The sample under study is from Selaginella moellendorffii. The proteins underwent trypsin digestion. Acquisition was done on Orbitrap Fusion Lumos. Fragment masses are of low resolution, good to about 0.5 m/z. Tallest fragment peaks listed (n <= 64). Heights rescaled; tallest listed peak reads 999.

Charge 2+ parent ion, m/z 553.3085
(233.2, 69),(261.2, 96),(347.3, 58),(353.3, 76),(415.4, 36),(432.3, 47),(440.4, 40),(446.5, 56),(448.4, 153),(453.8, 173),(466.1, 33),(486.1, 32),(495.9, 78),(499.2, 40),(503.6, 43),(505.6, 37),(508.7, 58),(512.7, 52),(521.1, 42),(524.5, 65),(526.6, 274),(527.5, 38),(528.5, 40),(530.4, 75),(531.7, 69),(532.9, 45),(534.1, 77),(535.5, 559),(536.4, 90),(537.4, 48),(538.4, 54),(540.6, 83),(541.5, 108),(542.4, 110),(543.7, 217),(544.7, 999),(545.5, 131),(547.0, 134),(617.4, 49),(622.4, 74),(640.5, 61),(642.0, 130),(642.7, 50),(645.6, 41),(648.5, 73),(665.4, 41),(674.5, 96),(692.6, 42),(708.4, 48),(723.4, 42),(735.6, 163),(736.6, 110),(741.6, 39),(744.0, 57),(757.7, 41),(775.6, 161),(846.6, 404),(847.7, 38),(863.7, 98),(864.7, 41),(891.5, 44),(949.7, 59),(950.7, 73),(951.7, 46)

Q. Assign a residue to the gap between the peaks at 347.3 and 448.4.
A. That is a gap of 101.1, so it matches threonine (T) (residue mass 101.0).

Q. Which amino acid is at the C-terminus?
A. K, lysine.

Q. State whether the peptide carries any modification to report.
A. No reportable modification.

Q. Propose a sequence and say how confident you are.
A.
#1 ELQSTVTSLK [0.99]

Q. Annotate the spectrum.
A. prec-H2O++ at 544.7, b8 at 846.6, y7 at 735.6, y4 at 448.4, b5-NH3 at 542.4, b5-H2O at 541.5, y8 at 863.7, b3-H2O at 353.3, y6 at 648.5, b6-H2O at 640.5, y3 at 347.3, y8 iso1 at 864.7, b4-H2O at 440.4, b8 iso1 at 847.7